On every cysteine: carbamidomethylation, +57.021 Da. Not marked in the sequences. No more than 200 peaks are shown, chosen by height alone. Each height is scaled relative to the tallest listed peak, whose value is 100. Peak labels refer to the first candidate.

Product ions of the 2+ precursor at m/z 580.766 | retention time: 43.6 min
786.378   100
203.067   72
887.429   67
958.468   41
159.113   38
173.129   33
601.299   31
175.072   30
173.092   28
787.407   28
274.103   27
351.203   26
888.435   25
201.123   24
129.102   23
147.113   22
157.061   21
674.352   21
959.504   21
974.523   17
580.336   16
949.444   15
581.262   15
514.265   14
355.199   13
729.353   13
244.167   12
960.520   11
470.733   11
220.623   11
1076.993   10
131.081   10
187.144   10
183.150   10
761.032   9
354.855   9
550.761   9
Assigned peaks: y1 +K (147.113) | y3 +GF (351.203) | y4 +Y (514.265) | y5 +S (601.299) | y6 +Q (729.353) | y7 +G (786.378) | y8 +T (887.429) | y9 +A (958.468) | b2 +SD (203.067) | b3 +A (274.103) | y1-18 (129.102) | y9-18(2+) (470.733) | a2 (175.072) | internal-AT (173.092) | y8 iso1 (888.435)
Peptide candidates: {"SDATGQSYGFK": "99%"}
PTMs: none; Molecular formula: C50H73N13O19; Explained intensity: 59%; Bonds covered: 8 of 10; From protein: CUB domain-containing protein (RvY_16795, A0A1D1VZS5); Observed mass: 1159.517 Da; Order not shown by the fragments: S1-D2, G9-F10

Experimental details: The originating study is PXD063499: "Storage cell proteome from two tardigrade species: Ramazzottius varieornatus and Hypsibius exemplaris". Organisms in this study: Ramazzottius varieornatus and Hypsibius exemplaris. Conditions of this sample: material: storage cells; treatment: starved 48 h. Proteolysis was carried out with trypsin. Instrument: Orbitrap Exploris 480; fragmentation: HCD.